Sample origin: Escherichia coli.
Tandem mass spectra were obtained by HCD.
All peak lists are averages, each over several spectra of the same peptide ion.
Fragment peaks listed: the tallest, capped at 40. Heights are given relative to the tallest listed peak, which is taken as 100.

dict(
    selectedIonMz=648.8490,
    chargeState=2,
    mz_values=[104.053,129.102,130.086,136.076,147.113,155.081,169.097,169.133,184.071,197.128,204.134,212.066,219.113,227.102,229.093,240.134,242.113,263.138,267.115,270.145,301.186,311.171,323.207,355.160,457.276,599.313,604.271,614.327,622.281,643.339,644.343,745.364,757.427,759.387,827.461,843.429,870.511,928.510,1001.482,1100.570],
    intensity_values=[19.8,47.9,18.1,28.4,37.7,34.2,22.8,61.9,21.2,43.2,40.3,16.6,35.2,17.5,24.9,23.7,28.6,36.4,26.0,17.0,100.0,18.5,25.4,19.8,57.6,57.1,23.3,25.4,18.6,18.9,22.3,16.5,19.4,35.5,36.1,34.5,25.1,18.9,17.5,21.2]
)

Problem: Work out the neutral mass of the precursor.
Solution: Using (m/z − 1.00728) × 2, the mass is 1295.683 Da.

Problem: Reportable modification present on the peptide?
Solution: Modified: yes (methylation on Q7).

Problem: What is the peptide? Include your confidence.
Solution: VPGSIGQ(+14.02)NQTPGK - 99%

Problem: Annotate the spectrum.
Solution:
129.102,y1-H2O
130.086,y1-NH3
147.113,y1
169.133,a2
197.128,b2
204.134,y2
242.113,PGS internal
301.186,y3
599.313,y12 2+
843.429,y8
1100.570,y11